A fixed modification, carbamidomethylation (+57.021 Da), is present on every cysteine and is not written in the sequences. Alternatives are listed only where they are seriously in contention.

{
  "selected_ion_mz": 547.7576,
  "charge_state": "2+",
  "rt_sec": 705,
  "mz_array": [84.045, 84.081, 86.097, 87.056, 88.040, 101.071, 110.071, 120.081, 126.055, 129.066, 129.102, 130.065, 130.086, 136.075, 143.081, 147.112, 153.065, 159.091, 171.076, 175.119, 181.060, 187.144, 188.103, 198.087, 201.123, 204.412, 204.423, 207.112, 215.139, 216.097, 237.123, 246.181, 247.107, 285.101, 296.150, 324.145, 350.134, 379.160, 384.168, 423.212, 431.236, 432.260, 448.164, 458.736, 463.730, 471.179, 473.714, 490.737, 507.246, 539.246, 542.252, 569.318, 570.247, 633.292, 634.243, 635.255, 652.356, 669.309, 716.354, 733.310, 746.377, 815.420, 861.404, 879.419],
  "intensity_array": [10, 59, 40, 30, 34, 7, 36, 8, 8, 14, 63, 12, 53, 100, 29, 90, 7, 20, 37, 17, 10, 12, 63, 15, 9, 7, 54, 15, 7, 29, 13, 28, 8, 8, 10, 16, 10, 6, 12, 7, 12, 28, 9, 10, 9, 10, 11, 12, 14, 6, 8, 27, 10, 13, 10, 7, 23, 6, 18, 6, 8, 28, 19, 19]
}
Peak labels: 147.11 [y1 +K]; 246.18 [y2 +V]; 432.26 [y3 +W]; 569.32 [y4 +H]; 716.35 [y5 +M[Oxidation]]; 879.42 [y6 +Y]; 490.74 [y7^2+ +T]; 216.10 [b2 +NT]; 379.16 [b3 +Y]; 129.10 [y1-H2O]; 130.09 [y1-NH3]; 652.36 [y5-CH4SO]; 815.42 [y6-CH4SO]; 458.74 [y7-CH4SO^2+]; 198.09 [b2-H2O]; 87.06 [a1]; 188.10 [a2]; 539.25 [p-NH3^2+]; 285.10 [int(M[Oxidation]H)]; 296.15 [int(HW-CO)]; 324.15 [int(HW)]; 423.21 [int(HWV)]; 448.16 [int(YM[Oxidation]H)]; 471.18 [int(M[Oxidation]HW)]; 570.25 [int(M[Oxidation]HWV)]; 634.24 [int(YM[Oxidation]HW)]; 84.08 [Imm-K-NH3]; 110.07 [Imm-H]; 136.08 [Imm-Y]; 159.09 [Imm-W]
Peptide: NTYM[Oxidation]HWVK (high, 99%)
Monoisotopic mass: 1093.5015 Da
Precursor mass error: -0.8 ppm
Cleavages seen: 7 of 7
Protein match: Immunoglobulin heavy variable V14-3 (Ighv14-3, A0A075B5R9)
Residues: 50-57
Neutral mass: 1093.501 Da

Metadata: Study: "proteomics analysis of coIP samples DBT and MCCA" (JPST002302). The sample material stems from Mus musculus. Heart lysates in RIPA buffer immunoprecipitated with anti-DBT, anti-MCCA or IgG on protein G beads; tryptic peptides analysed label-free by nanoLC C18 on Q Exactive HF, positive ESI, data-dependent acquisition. Experimental condition: treatment: IgG control pull-down. Digestion was done with trypsin. Tandem mass spectra were obtained by HCD.